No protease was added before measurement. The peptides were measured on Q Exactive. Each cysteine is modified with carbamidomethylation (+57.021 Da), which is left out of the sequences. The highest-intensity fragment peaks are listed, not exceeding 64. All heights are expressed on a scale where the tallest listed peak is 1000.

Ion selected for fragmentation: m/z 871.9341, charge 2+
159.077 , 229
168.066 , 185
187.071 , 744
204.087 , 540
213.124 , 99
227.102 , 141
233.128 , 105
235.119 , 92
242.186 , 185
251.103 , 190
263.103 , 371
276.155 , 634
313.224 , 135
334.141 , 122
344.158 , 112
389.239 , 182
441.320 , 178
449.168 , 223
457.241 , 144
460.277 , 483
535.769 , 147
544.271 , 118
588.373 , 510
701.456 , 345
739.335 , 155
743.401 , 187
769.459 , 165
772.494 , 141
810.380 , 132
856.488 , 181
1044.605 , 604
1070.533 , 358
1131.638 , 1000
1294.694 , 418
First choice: GEFDYSGSQAIKALKE - 99%
PTMs: none; Formula: C77H119N19O27; Protein: Multifunctional protein CAD (Cad, B2RQC6); Stretches of unproven order: G1-E2, G7-Q9, K15-E16
Peak assignments:
y11 1131.638
b2 187.071
y2 276.155
y10 1044.605
y5 588.373
y4 460.277
y12 1294.694
int FD 263.103
y6 701.456
a2 159.077
b4 449.168
int YS 251.103
int IK 242.186
y3 389.239
int KALK 441.320
y7 772.494
int AIK 313.224
b3 334.141
int GSQA 344.158